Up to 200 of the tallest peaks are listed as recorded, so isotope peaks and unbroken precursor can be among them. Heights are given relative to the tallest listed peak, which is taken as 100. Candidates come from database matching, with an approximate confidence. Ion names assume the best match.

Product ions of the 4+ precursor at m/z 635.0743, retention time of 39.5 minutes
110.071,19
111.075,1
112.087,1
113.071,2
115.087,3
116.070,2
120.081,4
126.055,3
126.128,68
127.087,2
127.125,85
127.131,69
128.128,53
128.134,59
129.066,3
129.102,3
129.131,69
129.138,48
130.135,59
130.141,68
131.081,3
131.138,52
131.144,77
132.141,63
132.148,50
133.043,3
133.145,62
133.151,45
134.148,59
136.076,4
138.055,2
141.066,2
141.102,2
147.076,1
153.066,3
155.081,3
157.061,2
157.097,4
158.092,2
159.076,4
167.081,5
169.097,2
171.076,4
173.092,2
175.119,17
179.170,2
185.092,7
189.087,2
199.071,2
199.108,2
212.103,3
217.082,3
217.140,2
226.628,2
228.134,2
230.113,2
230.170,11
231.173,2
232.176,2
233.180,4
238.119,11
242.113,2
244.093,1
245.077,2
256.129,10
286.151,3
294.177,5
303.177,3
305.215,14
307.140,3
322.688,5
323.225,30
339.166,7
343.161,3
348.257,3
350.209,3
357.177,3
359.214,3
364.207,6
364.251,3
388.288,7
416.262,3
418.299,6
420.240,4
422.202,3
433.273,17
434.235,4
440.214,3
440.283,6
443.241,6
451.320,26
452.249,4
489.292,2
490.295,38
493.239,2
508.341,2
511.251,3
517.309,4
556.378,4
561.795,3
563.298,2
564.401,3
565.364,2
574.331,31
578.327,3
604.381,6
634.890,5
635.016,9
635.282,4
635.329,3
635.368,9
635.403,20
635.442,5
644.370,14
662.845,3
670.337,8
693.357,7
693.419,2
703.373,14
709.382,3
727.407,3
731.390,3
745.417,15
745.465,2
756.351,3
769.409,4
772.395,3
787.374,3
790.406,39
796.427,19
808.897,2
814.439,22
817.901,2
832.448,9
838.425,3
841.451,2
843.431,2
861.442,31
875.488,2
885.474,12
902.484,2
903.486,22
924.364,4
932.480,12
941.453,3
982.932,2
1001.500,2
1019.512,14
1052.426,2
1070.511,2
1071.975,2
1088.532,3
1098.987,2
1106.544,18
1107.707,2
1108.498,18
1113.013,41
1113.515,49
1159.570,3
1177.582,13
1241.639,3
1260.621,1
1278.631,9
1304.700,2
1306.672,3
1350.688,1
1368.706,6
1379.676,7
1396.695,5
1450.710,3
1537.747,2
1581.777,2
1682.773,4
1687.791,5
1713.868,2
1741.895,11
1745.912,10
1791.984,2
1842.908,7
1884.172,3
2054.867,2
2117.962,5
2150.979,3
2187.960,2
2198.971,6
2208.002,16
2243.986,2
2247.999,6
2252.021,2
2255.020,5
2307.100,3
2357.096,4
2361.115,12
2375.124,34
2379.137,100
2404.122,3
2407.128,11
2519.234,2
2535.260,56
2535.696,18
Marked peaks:
y1 +R: 175.12
y2 +Q: 303.18
y3 +L: 416.26
y4 +T: 517.31
y5 +G: 574.33
y6 +E: 703.37
y7 +S: 790.41
y8 +A: 861.44
y9 +A: 932.48
y10 +S: 1019.51
y11 +S: 1106.54
y12 +A: 1177.58
y13 +T: 1278.63
y14 +T: 1379.68
y15 +A: 1450.71
y16 +S: 1537.75
y17++ +P: 817.90
b1 +[TMTpro]-Q: 433.27
b2 +G: 490.30
b4 +PG: 644.37
b5 +T: 745.42
b6 +S: 832.45
b7 +A: 903.49
y1-NH3: 158.09
y2-NH3: 286.15
y7-H2O: 772.40
y8-H2O: 843.43
y10-H2O: 1001.50
y11-H2O: 1088.53
y12-H2O: 1159.57
y13-H2O: 1260.62
y17-H2O++: 808.90
b5-H2O: 727.41
b6-H2O: 814.44
b7-H2O: 885.47
b11-H2O: 1241.64
a7: 875.49
int GPG: 212.10
int SAA: 230.11
int PGT-H2O: 238.12
int PGT: 256.13
int PGTS: 343.16
int TSAP: 357.18
int PGTSAP: 511.25
imm R-NH3: 112.09
intact tag: 305.22
tag reporter: 126.13
tag reporter: 127.13
tag reporter: 127.13
tag reporter: 128.13
tag reporter: 128.13
tag reporter: 129.13
tag reporter: 129.14
tag reporter: 130.14
tag reporter: 130.14
tag reporter: 131.14
tag reporter: 131.14
tag reporter: 132.14
tag reporter: 132.15
tag reporter: 133.15
tag reporter: 133.15
tag reporter: 134.15
Match: [TMTpro]-QGPGTSAPSATTASSAASEGTLQR
Est. probability: 99%
Modifications: a TMTpro tag on the N-terminus
Elemental formula: C97[13C]7H174N30[15N]2O41
Calculated mass: 2536.2690 Da
Explained intensity: 61%
Backbone bonds with an ion: 22 of 23
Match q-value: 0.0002
Neutral mass: 2536.268 Da
Order taken from the database: P3-G4

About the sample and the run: The sample comes from Rattus norvegicus. Sample details: material: hippocampus; time: young adult (8 weeks old at start); tmt mix: ethanol gavage and water gavage rats; fraction: 14. Cleaved with trypsin. MS/MS acquired on Q Exactive HF.